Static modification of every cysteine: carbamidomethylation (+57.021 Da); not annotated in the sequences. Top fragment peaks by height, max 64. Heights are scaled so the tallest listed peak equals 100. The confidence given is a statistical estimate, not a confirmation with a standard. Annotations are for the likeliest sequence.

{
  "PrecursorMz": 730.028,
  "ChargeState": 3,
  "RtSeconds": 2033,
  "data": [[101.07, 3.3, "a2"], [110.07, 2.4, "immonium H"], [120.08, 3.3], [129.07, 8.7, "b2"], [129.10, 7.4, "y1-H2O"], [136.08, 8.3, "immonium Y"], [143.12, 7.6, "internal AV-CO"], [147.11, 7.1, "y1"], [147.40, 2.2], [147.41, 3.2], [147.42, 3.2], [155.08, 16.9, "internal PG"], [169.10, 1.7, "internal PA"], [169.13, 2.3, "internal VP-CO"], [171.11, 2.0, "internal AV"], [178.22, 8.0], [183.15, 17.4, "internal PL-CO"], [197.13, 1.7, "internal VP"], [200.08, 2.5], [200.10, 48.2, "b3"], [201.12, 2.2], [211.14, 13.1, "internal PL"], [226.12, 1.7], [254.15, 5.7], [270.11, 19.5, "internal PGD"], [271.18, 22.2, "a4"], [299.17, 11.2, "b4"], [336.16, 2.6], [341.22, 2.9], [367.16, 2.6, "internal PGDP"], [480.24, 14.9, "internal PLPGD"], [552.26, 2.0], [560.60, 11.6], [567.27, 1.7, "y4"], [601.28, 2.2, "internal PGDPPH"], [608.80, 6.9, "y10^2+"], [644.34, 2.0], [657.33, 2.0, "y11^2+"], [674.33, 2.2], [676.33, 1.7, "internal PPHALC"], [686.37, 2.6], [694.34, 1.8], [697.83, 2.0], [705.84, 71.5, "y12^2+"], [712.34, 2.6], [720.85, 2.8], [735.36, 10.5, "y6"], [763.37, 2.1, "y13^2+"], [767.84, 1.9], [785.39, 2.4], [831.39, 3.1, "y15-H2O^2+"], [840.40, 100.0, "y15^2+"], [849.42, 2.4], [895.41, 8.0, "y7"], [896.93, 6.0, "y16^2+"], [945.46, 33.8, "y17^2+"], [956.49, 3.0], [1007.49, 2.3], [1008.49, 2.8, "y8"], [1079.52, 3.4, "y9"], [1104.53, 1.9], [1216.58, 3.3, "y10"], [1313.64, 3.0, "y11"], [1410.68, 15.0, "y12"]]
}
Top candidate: GAAVPLPGDPPHALCPAYQEK, 90%
Cleavages seen: 15 of 20; Cleavage: one end was not made by the enzyme; Residues the ladder does not order: G1-A2, P7-G8, P16-A17, Y18-E20

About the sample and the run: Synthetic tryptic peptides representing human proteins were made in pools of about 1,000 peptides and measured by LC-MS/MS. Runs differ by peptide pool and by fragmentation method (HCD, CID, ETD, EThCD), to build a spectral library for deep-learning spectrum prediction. Sample conditions: run type: standard; material: synthetic tryptic peptide pool. Peptides were fragmented with HCD and the spectra were recorded on Orbitrap Fusion ETD. Origin: chemical peptide synthesis.